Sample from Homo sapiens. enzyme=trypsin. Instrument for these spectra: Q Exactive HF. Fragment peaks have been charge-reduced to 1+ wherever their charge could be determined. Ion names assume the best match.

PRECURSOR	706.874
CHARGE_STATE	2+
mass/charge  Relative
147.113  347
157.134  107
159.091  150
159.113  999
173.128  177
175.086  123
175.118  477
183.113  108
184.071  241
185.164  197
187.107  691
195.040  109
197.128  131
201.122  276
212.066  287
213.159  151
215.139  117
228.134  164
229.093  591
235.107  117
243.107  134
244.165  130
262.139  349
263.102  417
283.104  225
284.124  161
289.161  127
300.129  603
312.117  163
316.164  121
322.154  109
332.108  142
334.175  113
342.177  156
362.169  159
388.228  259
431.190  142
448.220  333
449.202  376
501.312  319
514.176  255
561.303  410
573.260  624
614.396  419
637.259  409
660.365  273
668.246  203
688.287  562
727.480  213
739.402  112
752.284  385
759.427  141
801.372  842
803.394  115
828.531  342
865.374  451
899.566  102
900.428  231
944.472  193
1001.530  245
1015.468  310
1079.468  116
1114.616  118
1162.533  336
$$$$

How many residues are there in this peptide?
13 amino acid residues.

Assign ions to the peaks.
175.12 (y1+), 289.16 (y2+), 388.23 (y3+), 501.31 (y4+), 614.40 (y5+), 727.48 (y6+), 828.53 (y7+), 899.57 (y8+), 284.12 (b3+), 514.18 (b5+), 668.25 (b7-H2O+)

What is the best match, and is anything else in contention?
[-17.0265]-QATDDATLLIVNR
Estimated probability: 0.99

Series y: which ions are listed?
y1, y2, y3, y4, y5, y6, y7 and y8.

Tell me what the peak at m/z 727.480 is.
mz=727.480; ion=y6+; description=the last 6 residues (LLIVNR), charge 1+

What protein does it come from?
E3 ubiquitin-protein ligase BRE1B (RNF40, O75150), residues 84 to 96.